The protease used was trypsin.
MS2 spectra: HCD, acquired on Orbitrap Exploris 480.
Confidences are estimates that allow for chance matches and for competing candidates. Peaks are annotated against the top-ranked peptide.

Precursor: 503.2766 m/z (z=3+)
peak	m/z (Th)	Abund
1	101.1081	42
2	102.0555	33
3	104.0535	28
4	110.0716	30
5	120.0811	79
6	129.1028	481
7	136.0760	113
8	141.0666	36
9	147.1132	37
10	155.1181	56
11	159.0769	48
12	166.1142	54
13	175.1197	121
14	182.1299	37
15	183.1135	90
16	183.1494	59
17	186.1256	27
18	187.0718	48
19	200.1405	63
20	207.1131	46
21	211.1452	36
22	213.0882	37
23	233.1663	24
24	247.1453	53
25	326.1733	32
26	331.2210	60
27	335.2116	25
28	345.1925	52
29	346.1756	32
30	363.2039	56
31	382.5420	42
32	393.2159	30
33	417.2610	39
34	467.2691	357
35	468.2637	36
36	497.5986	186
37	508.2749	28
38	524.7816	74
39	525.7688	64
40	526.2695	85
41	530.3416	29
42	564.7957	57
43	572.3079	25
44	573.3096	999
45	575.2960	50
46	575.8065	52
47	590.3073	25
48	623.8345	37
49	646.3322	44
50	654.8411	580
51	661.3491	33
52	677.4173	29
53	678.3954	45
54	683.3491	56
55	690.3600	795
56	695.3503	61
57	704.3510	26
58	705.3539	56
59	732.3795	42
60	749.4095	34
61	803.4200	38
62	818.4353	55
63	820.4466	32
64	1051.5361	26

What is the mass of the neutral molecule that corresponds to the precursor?
It comes to 1506.808 Da, via (m/z − 1.00728) × 3.

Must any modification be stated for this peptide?
Modifications to report: none.

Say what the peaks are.
mz,ion
175.12,y1+ +R
331.22,y2+ +R
166.11,y2++
749.41,y6+
820.45,y7+ +A
467.27,y8++ +L
573.31,y10++ +PD
382.54,y10+++
654.84,y11++ +Y
690.36,y12++ +A
200.14,b2+ +KA
363.20,b3+ +Y
524.78,b10++
590.31,y4-NH3+
661.35,y5-NH3+
732.38,y6-NH3+
803.42,y7-NH3+
564.80,y10-NH3++
646.33,y11-NH3++
182.13,b2-H2O+
183.11,b2-NH3+
345.19,b3-H2O+
346.18,b3-NH3+
101.11,a1+
335.21,a3+
497.60,precursor-NH3+++
213.09,int. PD
326.17,int. PDL
102.06,imm E
120.08,imm F
136.08,imm Y

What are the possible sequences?
KAYPDLAAAFERR
Confidence: almost certain